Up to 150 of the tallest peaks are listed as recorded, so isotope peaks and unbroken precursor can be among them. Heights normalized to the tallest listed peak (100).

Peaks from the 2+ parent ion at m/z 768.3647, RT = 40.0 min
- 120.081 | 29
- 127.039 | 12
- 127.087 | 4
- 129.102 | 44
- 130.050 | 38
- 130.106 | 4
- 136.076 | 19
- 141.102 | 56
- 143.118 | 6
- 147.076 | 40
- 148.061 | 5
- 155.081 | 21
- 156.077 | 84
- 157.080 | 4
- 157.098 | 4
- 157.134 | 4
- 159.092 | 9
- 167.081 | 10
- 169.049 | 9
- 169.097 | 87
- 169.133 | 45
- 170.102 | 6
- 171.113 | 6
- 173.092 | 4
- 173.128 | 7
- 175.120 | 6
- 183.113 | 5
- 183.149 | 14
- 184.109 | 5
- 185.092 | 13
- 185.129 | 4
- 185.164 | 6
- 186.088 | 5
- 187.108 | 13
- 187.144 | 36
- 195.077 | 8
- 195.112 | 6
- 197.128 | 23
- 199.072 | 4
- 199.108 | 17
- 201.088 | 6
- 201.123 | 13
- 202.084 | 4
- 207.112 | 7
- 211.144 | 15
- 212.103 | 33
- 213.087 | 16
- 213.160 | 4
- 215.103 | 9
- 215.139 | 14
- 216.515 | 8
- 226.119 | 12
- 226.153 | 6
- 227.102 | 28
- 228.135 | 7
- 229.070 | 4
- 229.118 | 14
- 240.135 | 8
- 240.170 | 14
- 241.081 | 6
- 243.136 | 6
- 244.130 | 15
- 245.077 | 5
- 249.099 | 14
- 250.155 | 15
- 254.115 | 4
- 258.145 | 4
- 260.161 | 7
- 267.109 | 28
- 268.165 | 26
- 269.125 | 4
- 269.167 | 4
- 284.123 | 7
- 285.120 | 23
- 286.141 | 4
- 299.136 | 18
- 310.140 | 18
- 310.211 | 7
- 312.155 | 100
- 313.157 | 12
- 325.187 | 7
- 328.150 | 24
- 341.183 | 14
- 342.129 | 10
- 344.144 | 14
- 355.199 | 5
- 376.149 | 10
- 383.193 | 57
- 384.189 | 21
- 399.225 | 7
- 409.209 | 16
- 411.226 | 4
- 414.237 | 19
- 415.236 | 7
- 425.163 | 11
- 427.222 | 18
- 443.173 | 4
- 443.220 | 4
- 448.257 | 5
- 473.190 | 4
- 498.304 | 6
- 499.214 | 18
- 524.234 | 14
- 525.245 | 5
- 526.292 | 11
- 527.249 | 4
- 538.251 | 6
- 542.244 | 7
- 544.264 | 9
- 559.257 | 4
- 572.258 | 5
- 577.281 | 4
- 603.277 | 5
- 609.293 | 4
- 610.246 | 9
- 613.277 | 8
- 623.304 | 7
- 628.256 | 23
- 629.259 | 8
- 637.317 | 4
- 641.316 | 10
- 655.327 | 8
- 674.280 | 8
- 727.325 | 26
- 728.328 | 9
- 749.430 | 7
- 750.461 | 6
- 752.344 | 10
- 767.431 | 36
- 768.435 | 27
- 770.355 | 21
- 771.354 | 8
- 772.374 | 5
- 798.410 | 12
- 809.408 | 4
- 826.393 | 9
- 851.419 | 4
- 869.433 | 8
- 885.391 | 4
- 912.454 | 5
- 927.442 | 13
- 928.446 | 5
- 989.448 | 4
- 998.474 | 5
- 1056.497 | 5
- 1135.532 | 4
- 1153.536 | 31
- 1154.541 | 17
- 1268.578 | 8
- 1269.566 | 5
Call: APVDPETVVEDVEH
Match confidence: 0.99
Theoretical neutral mass: 1534.7151 Da | Cleavages seen: 11 of 13 | Neutral mass: 1534.715 Da | Specificity: one end was not made by the enzyme | Order not fixed by the main ion series: A1-P2, P5-E6
Explained peaks: 312.155 int PVD, 169.097 b2, 156.077 y1, 383.193 b4, 141.102 a2, 1153.536 y10, 267.109 y2-H2O, 268.165 b3, 727.325 y6, 328.150 int PET, 628.256 y5, 285.120 y2, 384.189 y3, 499.214 y4, 310.140 int PET-H2O, 427.222 int PETV, 1154.541 y10 13C, 409.209 int PVDP, 250.155 b3-H2O, 344.144 int VED, 240.170 a3, 927.442 y8, 313.157 int PVD 13C, 342.129 int DPE, 826.393 y7, 728.328 y6 13C, 610.246 y5-H2O, 629.259 y5 13C, 655.327 int PETVVE, 538.251 int PVDPE, 170.102 b2 13C, 355.199 a4, 928.446 y8 13C, 609.293 b6, 809.408 b8, 473.190 int EDVE, 1135.532 y10-H2O, 269.167 b3 13C, 157.080 y1 13C

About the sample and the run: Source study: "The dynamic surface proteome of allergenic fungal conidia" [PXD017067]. Sample details: organism: Alternaria alternata; material: resting conidia. The proteins underwent trypsin digestion. The mass spectrometer was Q Exactive.